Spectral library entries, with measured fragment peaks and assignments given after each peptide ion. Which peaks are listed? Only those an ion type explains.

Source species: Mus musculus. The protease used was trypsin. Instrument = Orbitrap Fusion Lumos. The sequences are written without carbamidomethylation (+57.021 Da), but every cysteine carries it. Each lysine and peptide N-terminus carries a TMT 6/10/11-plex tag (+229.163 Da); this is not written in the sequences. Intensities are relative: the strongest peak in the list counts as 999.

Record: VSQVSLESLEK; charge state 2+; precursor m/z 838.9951
201.123;42 "SL internal"
216.098;53 "SQ internal"
230.170;999 "cleaved tag"
301.243;278 "a1"
329.238;246 "b1"
376.276;246 "y1"
398.261;37 "b2-H2O"
416.270;138 "b2"
505.318;94 "y2"
516.334;98 "a3"
526.319;67 "b3-H2O"
544.329;237 "b3"
615.402;44 "a4"
618.402;66 "y3"
643.398;145 "b4"
705.434;154 "y4"
712.418;55 "b5-H2O"
730.430;130 "b5"
825.502;39 "b6-H2O"
834.477;64 "y5"
947.561;38 "y6"
972.552;78 "b7"
1034.589;86 "y7"
1059.588;70 "b8"
1133.658;38 "y8"
Assignment confidence: very high, 99%

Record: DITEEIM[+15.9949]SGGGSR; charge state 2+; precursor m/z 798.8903
158.092;89 "y1-NH3"
175.118;313 "y1"
230.170;662 "cleaved tag"
245.124;178 "y2-NH3"
345.196;999 "b1"
359.167;90 "y4-NH3"
430.285;220 "a2"
433.214;224 "y5"
458.280;311 "b2"
503.219;92 "y6-NH3"
520.247;178 "y6"
559.329;195 "b3"
603.283;262 "y7-CH4SO"
688.371;474 "b4"
716.368;192 "y8-CH4SO"
766.891;582 "p-CH4SO^2"
789.419;138 "a5"
817.413;694 "b5"
845.409;89 "y9-CH4SO"
902.501;220 "a6"
930.498;235 "b6"
1075.501;214 "y11-CH4SO"
1188.584;156 "y12-CH4SO"
Assignment confidence: very high, 99%

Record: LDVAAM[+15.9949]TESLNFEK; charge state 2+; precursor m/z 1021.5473
230.170;766 "cleaved tag"
315.259;129 "a1"
343.254;225 "b1"
376.275;457 "y1"
458.280;999 "b2"
505.317;132 "y2"
529.354;152 "a3"
557.349;251 "b3"
628.385;376 "b4"
652.388;213 "y3"
699.424;237 "b5"
766.431;163 "y4"
879.517;92 "y5"
966.544;130 "y6"
989.549;746 "p-CH4SO^2"
1012.554;219 "b8-CH4SO"
1095.589;192 "y7"
1099.586;139 "b9-CH4SO"
1350.709;134 "y10-CH4SO"
1421.750;138 "y11-CH4SO"
1520.808;156 "y12-CH4SO"
Assignment confidence: very high, 99%

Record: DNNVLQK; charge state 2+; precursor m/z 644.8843
230.169;999 "cleaved tag"
328.161;60 "NNV internal"
345.196;246 "b1"
376.275;382 "y1"
431.244;92 "a2"
459.239;179 "b2"
487.307;62 "y2-NH3"
504.333;356 "y2"
545.287;177 "a3"
573.282;565 "b3"
617.417;447 "y3"
635.880;110 "p-H2O^2"
636.370;308 "p-NH3^2"
672.351;454 "b4"
716.485;163 "y4"
757.442;71 "a5"
785.434;427 "b5"
830.524;46 "y5"
913.493;205 "b6"
927.543;53 "y6-NH3"
944.569;201 "y6"
Assignment confidence: very high, 99%

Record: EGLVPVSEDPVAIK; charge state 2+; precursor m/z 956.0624
169.133;81 "VP-CO internal"
197.128;72 "VP internal"
230.170;453 "cleaved tag"
268.165;72 "PVA internal"
284.160;38 "PVS internal"
331.217;143 "a1"
359.212;90 "b1"
376.275;345 "y1"
413.202;39 "PVSE internal"
416.234;360 "b2"
489.359;193 "y2"
501.323;409 "a3"
528.229;166 "PVSED internal"
529.317;999 "b3"
560.396;245 "y3"
600.391;233 "a4"
628.386;727 "b4"
756.517;727 "y5"
824.507;55 "b6"
871.546;54 "y6"
1000.587;44 "y7"
1040.580;33 "b8"
1087.617;66 "y8"
1155.606;218 "b9"
1283.739;277 "y10"
1351.740;35 "b11"
Assignment confidence: very high, 99%